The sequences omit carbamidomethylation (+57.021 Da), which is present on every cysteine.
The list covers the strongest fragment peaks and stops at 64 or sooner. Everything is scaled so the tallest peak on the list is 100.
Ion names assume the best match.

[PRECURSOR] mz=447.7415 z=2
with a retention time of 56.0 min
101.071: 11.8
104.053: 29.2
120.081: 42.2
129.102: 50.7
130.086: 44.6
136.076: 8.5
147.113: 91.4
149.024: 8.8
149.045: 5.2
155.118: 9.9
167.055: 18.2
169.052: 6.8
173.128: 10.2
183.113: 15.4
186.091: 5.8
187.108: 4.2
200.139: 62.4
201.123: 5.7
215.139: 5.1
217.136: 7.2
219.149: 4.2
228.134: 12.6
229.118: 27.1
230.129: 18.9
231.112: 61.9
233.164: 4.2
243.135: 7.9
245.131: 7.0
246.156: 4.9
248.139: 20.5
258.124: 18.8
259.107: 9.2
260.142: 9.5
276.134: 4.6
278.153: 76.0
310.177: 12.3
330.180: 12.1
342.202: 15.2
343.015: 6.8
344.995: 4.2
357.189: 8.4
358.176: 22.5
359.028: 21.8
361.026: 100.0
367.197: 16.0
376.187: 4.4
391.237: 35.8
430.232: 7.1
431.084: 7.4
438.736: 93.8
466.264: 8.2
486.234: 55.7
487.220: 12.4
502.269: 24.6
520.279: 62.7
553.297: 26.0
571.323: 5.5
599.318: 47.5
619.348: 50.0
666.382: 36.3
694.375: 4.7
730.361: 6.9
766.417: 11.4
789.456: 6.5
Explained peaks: 101.071: a(1), 104.053: immonium M, 120.081: immonium F, 129.102: y(1)-H2O, 130.086: y(1)-NH3, 147.113: y(1), 201.123: internal-VE-CO, 215.139: internal-EI-CO, 217.136: internal-IM-CO, 229.118: internal-VE, 243.135: internal-EI, 245.131: internal-IM, 248.139: a(2), 258.124: b(2)-H2O, 259.107: b(2)-NH3, 260.142: y(2)-H2O, 276.134: b(2), 278.153: y(2), 310.177: y(5)++, 342.202: internal-VEI, 357.189: b(3)-H2O, 358.176: b(3)-NH3, 376.187: internal-FVE, 391.237: y(3), 438.736: precursor-H2O++, 486.234: b(4)-H2O, 487.220: b(4)-NH3, 502.269: y(4)-H2O, 520.279: y(4), 599.318: b(5)-H2O, 619.348: y(5), 730.361: b(6)-H2O, 766.417: y(6)
Best candidate: QFVEIMK (0.99)
Mods: none
Elemental formula: C41H67N9O11S
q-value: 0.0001
Species: Marchantia polymorpha
Observed mass: 893.468 Da
Order not fixed by the main ion series: none
Further peaks fit a co-eluting peptide: NLLSVGYK (2+), giving 228.134: b(2), 367.197: y(3), 466.264: y(4), 553.297: y(5), 666.382: y(6)

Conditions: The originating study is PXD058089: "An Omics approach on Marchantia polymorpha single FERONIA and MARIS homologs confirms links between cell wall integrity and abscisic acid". The sample was sourced from Marchantia polymorpha. The sample: run type: fraction series; material: thallus with rhizoids; pooled conditions: Tak-1, Tak-2, Mpfer-1, Mpmri-1; extract: strong cation exchange fractionation; fraction: SCX fraction 5. The proteins underwent trypsin digestion. Instrument: Q Exactive Plus (fragmentation by HCD).